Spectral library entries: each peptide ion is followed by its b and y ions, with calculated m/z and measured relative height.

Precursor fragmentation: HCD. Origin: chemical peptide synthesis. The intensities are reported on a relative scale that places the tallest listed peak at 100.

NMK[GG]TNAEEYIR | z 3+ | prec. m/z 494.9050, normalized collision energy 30
175.119 26 y1
226.137 3 y3 2+
246.091 8 b2
288.203 17 y2
295.142 2 b4 2+
387.682 1 b6 2+
451.266 52 y3
488.229 7 b3
580.309 100 y4
589.276 2 b4
619.312 20 y9 2+
684.832 4 y10 2+
709.352 56 y5
774.356 6 b6
780.389 22 y6
894.432 14 y7
995.479 12 y8

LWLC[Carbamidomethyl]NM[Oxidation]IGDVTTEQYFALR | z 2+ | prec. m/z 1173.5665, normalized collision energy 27
175.119 26 y1
288.203 7 y2
300.171 31 b2
359.240 20 y3
413.255 7 b3
506.309 22 y4
669.372 21 y5
797.430 10 y6
834.364 9 b6
926.473 11 y7
947.448 8 b7
967.443 29 y16 2+
1023.985 27 y17 2+
1027.521 28 y8
1128.568 62 y9
1218.565 7 b10
1227.637 12 y10
1342.664 26 y11
1399.685 100 y12
1512.769 51 y13
1659.805 16 y14

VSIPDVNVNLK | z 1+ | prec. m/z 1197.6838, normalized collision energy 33
147.113 3 y1
187.108 3 b2
260.197 6 y2
374.240 35 y3
397.245 1 b4
473.308 26 y4
512.271 4 b5
587.351 43 y5
611.340 6 b6
686.420 36 y6
725.383 8 b7
801.446 4 y7
824.451 10 b8
898.499 100 y8
938.494 6 b9
1011.583 10 y9
1051.578 6 b10
1098.615 5 y10

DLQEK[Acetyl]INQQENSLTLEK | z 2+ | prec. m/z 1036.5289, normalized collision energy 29
147.113 10 y1
229.118 19 b2
276.155 19 y2
357.177 32 b3
389.239 28 y3
486.219 30 b4
490.287 37 y4
603.371 8 y5
656.325 51 b5
690.403 10 y6
769.409 25 b6
804.446 24 y7
933.489 22 y8
1011.511 9 b8
1061.547 36 y9
1189.606 23 y10
1268.612 17 b10
1303.649 100 y11
1416.733 47 y12
1586.838 7 y13

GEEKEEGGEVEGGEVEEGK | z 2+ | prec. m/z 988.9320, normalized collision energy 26
702.294 50 b6
804.373 100 y8
831.379 50 y16 2+
895.900 100 y17 2+
933.416 50 y9
1275.570 50 y13

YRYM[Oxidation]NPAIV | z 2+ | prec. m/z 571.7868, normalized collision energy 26
118.086 4 y1
231.170 21 y2
372.660 11 b5 2+
399.260 3 y4
421.187 38 b6 2+
456.705 54 b7 2+
513.247 15 b8 2+
630.270 2 b4
744.313 49 b5
912.403 100 b7
1025.487 13 b8

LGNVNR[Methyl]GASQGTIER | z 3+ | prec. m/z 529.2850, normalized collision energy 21
171.113 17 b2
175.119 3 y1
285.156 11 b3
304.162 1 y2
334.696 1 b6 2+
352.190 5 y6 2+
384.224 6 b4
395.706 11 y7 2+
398.725 7 b8 2+
417.246 7 y3
442.241 7 b9 2+
498.267 2 b5
506.270 22 b10 2+
518.293 10 y4
534.781 6 b11 2+
544.794 5 y10 2+
575.315 44 y5
585.305 3 b12 2+
601.815 51 y11 2+
651.350 26 y12 2+
668.384 1 b6
703.373 12 y6
706.368 1 b14 2+
708.371 70 y13 2+
725.405 8 b7
736.882 100 y14 2+
790.405 15 y7
796.442 9 b8
883.474 5 b9
918.464 1 y9